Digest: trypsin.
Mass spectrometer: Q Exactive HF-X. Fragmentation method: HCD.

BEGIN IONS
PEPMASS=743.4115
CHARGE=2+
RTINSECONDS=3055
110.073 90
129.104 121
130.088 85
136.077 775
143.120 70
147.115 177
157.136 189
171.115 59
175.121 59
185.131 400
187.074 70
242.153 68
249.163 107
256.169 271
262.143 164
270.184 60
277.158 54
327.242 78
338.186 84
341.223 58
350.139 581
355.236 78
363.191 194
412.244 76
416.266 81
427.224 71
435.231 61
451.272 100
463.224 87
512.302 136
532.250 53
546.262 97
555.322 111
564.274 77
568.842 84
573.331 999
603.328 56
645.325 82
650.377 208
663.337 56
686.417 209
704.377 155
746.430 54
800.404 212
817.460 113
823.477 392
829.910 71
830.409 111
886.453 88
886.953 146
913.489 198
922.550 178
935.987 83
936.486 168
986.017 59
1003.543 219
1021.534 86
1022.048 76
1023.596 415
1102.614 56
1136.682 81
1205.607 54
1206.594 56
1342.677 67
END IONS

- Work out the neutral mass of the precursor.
  1484.808 Da, calculated as (m/z − 1.00728) × 2.

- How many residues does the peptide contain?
  Residue count: 13.

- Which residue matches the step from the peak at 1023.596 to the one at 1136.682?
  The step is 113.086; leucine or isoleucine (L/I) has residue mass 113.084 and matches it.

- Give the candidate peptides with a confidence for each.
  * ADYITVHIPLTDK (almost certain)

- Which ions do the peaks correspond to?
  immonium H 110.073, y1-H2O 129.104, y1-NH3 130.088, immonium Y 136.077, y1 147.115, b2 187.074, int. YI-CO 249.163, y2 262.143, int. YI 277.158, int. TVH 338.186, b3 350.139, y3 363.191, y7²⁺ 412.244, int. PLTD 427.224, a4 435.231, int. ITVH 451.272, b4 463.224, y9²⁺ 512.302, b5-H2O 546.262, y5-H2O 555.322, b5 564.274, y10²⁺ 568.842, y5 573.331, y11²⁺ 650.377, b6 663.337, y6 686.417, b7 800.404, y7 823.477, b8 913.489, y8 922.550, y9 1023.596, y10 1136.682

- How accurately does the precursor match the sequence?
  The theoretical m/z is 743.4010, which gives an error of +14.1 ppm.

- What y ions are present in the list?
  y1, y2, y3, y5, y6, y7, y8, y9, y10 and y11.

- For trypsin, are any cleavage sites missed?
  No missed sites.